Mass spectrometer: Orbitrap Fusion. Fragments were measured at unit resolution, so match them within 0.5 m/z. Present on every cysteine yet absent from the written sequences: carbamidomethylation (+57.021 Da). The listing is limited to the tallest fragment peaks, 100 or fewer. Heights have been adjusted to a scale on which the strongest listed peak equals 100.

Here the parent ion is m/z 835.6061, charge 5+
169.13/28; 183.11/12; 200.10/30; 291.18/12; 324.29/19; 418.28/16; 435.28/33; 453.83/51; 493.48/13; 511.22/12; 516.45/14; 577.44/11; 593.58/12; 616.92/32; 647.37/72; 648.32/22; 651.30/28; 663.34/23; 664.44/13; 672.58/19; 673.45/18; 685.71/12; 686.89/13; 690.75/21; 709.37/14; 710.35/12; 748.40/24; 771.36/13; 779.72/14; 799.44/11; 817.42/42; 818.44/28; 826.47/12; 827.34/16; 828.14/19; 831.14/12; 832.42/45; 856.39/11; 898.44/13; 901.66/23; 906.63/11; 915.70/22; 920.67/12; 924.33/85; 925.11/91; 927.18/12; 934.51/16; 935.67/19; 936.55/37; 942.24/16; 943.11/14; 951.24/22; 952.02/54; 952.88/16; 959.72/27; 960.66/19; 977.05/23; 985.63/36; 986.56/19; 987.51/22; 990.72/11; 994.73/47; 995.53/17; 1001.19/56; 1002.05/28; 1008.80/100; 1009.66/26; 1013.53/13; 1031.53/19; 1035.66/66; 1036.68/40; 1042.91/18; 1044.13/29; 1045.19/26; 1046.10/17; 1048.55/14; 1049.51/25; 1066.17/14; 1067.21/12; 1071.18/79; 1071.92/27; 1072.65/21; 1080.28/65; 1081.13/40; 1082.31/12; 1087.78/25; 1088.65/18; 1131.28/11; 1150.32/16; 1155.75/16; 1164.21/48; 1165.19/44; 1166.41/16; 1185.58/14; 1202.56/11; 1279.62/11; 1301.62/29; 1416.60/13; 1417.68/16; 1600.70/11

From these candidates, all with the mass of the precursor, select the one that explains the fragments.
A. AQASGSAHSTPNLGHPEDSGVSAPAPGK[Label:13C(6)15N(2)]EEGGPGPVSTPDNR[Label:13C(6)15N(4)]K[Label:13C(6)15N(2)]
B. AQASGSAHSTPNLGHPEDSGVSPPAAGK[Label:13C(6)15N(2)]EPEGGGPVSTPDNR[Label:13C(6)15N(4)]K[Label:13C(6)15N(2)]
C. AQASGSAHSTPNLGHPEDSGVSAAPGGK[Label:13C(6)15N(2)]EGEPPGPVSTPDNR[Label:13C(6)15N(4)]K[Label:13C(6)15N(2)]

Best fit: A

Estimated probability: 99%
Annotated peaks: 435.28: y3, 647.37: y5, 324.29: y5++, 748.40: y6, 934.51: y8, 1031.53: y9, 516.45: y9++, 1185.58: y11, 593.58: y11++, 1008.80: y20++, 1044.13: y21++, 1087.78: y22++, 200.10: b2, 898.44: b10, 1279.62: b14, 1416.60: b15, 1001.19: b21++, 1080.28: b23++, 1164.21: b25++, 1013.53: y9-H2O, 183.11: b2-NH3, 1071.18: b23-H2O++, 418.28: y3-NH3 or y7++, 648.32: y5 isotope